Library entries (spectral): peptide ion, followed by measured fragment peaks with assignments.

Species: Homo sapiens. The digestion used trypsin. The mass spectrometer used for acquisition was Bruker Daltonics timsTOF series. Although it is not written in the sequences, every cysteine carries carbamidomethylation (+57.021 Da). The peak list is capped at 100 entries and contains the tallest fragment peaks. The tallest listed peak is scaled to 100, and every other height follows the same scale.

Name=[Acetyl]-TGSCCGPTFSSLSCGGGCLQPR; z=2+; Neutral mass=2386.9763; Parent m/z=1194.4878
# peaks
255.145  6 (y2-NH3),
271.968  5,
272.170  100 (y2),
342.138  6,
380.155  8,
382.219  7 (y3-H2O),
400.226  79 (y3),
431.129  6,
448.145  8 (b4),
455.151  5,
513.311  26 (y4),
517.167  10,
545.211  5,
565.231  7,
576.186  6,
590.172  5 (b5-H2O),
608.174  27 (b5),
615.217  7,
647.185  7 (b6-H2O),
664.260  6,
665.193  23 (b6),
673.335  16 (y5),
730.365  20 (y6),
763.846  5,
787.378  10 (y7),
820.294  10,
827.262  9,
840.322  5,
844.402  48 (y8),
845.282  32 (b8-H2O),
847.290  7,
862.384  5,
862.400  10 (y16(2+)),
862.878  8,
863.296  20 (b8),
865.292  12,
890.909  6 (y17(2+)),
891.406  12 (y17(2+)+i),
892.356  5,
905.436  5,
907.445  6,
938.317  6,
943.376  8,
946.337  6,
956.322  5,
964.369  8,
970.915  6 (y18(2+)),
971.901  6,
971.924  17,
976.007  6,
987.425  8 (y9-NH3),
992.356  75 (b9-H2O),
994.331  6,
995.356  14,
1004.306  6,
1004.416  22,
1004.446  9 (y9),
1005.435  7,
1010.375  18 (b9),
1010.396  5,
1011.371  27,
1021.410  8,
1051.431  20,
1079.394  6 (b10-H2O),
1091.470  70 (y10),
1091.514  8,
1095.445  14,
1097.393  26 (b10),
1105.452  9,
1107.466  11,
1119.024  5,
1122.955  42 (y21(2+)),
1123.440  11,
1139.983  7,
1140.978  10,
1158.064  6,
1168.446  7,
1176.468  8,
1176.982  17,
1185.479  42 (precursor-H2O(2+)),
1186.090  7,
1196.575  9,
1204.549  10 (y11),
1205.537  5,
1263.514  6,
1279.494  30 (b12-H2O),
1280.480  5,
1291.576  8 (y12),
1291.610  8,
1291.660  6,
1292.575  8 (y12+i),
1294.569  6,
1297.510  5 (b12),
1378.619  29 (y13),
1384.564  8 (b13),
1434.572  5,
1453.615  7,
1453.663  6,
1525.657  6 (y14),
1526.564  6 (b14-H2O)
Estimated probability: 0.99

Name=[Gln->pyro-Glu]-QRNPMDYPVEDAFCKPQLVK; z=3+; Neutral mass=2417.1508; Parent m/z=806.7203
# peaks
251.105  32,
326.166  22,
345.143  32,
382.182  32 (b3),
397.036  25,
423.749  36,
431.226  30,
441.194  57 (internal PVED),
465.233  24,
470.242  26,
490.254  30,
493.213  63 (b8(2+)),
493.712  91,
510.275  33,
510.782  65,
521.249  46,
542.202  30,
545.799  100 (y9(2+)),
546.818  24,
567.795  35,
584.370  43 (y5),
588.043  32,
593.260  33 (b5-NH3),
603.811  39,
607.970  36,
610.269  48,
610.282  26 (b5),
613.293  29,
620.323  39,
622.145  27,
623.312  26,
623.332  26,
636.916  26,
647.034  36,
662.238  32,
667.834  42 (y11(2+)),
679.601  26,
687.626  30,
700.800  36,
707.294  26 (b6-H2O),
708.260  30 (b6-NH3),
709.301  22,
710.601  22,
712.465  42 (y6),
718.342  44,
725.303  97 (b6),
725.823  26,
726.296  57,
727.865  26,
728.303  23,
728.391  30,
731.377  35,
733.397  32,
737.375  35,
739.306  35,
776.386  42,
779.272  51,
784.900  29,
788.870  22,
800.726  51 (precursor-H2O(3+)),
809.802  26,
817.458  24,
827.337  52,
830.415  29,
845.889  38,
845.905  51,
846.485  30,
847.358  22,
847.417  35 (y14(2+)),
848.940  57,
855.481  25 (y7-NH3),
872.498  34 (y7),
888.364  79 (b7),
888.440  32,
889.355  31,
901.931  50,
902.952  34,
917.115  50,
928.963  27,
948.428  33,
956.500  31,
965.982  31,
981.483  31,
981.532  30,
993.925  22,
993.980  23,
1001.927  21,
1019.550  41 (y8),
1020.569  24,
1026.488  37,
1030.927  30,
1032.955  23,
1033.978  47,
1034.534  28,
1079.486  23,
1085.492  25,
1086.976  48 (b18(2+)),
1137.007  22,
1384.690  25,
1400.570  29
Estimated probability: 0.99